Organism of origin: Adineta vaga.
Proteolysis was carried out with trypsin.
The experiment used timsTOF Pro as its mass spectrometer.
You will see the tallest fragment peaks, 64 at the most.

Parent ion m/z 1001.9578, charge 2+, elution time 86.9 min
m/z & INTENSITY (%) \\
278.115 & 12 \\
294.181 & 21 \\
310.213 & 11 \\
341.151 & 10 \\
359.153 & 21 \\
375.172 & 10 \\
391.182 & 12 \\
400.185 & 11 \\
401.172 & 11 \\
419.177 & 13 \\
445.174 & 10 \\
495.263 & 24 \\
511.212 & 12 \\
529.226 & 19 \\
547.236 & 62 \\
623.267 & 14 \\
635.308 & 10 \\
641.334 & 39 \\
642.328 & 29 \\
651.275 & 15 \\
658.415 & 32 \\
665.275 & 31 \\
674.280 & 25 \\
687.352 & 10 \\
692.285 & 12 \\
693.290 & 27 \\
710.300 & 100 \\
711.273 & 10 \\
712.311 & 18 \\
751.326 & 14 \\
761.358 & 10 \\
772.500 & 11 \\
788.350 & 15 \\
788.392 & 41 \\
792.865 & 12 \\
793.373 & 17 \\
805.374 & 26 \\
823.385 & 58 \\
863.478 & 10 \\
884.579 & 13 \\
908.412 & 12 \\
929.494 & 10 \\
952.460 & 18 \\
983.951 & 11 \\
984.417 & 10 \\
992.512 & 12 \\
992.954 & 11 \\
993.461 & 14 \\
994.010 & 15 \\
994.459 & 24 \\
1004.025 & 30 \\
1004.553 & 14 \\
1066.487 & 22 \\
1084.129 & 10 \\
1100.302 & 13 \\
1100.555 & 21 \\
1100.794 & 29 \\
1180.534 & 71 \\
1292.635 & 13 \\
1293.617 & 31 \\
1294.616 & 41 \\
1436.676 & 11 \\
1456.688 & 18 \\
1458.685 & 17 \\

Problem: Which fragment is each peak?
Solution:
y2: 294.181
a4: 391.182
b4-H2O: 401.172
b4: 419.177
b5-H2O: 529.226
b5: 547.236
y5: 641.334
b6-H2O: 692.285
b6: 710.300
y6: 788.392
y12^2+: 792.865
y12^2+ isotope: 793.373
b7-H2O: 805.374
b7: 823.385
parent-H2O^2+: 992.954
parent-H2O^2+ isotope: 993.461
y8: 1066.487
y9: 1180.534
y10: 1293.617
y10 isotope: 1294.616
y11: 1456.688

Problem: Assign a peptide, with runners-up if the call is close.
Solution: STTEQYINDYFFEAFK (99%)

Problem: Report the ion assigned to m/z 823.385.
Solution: The identity of the m/z 823.385 peak is b7: the first 7 residues (STTEQYI), charge 1+.

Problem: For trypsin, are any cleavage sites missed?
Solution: Zero.

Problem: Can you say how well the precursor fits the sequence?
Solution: +0.7 ppm, based on a calculated m/z of 1001.9571.

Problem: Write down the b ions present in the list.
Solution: b4, b5, b6 and b7.